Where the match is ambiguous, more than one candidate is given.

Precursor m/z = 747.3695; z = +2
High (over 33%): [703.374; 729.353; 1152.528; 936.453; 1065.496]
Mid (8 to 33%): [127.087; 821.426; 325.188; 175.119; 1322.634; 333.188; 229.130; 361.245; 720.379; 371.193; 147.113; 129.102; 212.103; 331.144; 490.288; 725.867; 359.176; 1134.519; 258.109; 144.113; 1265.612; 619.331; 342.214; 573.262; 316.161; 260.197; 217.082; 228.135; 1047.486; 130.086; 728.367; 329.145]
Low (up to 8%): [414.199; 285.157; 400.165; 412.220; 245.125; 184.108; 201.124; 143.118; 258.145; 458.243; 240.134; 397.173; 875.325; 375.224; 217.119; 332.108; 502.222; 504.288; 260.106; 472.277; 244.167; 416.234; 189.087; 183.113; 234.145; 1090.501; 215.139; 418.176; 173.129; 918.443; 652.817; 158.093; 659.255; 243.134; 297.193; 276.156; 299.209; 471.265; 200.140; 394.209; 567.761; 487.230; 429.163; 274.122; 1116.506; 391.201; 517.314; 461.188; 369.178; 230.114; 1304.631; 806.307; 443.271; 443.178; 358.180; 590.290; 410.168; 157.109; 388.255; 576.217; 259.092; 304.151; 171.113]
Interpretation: (carb)-KGLSEDTTEETLK (confidence 0.65); or K(carb)GLSEDTTEETLK (confidence 0.35)
Interpreted peaks, taking the likeliest candidate: 147.113 y1; 260.197 y2; 361.245 y3; 490.288 y4; 619.331 y5; 720.379 y6; 821.426 y7; 936.453 y8; 1065.496 y9; 1152.528 y10; 1265.612 y11; 1322.634 y12; 229.130 b2; 342.214 b3; 129.102 y1-H2O; 130.086 y1-NH3; 472.277 y4-H2O; 918.443 y8-H2O; 1047.486 y9-H2O; 1134.519 y10-H2O; 567.761 y10-H2O(2+); 1304.631 y12-H2O; 652.817 y12-H2O(2+); 212.103 b2-NH3; 325.188 b3-NH3; 412.220 b4-NH3; 144.113 a1; 143.118 int. GL-CO; 171.113 int. GL; 173.129 int. LS-CO; 183.113 int. LS-H2O; 189.087 int. SE-CO; 201.124 int. LS; 215.139 int. TL; 217.082 int. SE; 240.134 int. GLS-H2O; 258.145 int. GLS; 259.092 int. EE; 332.108 int. SED; 461.188 int. TTEE

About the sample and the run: Source species: Homo sapiens. Dissociation method: HCD.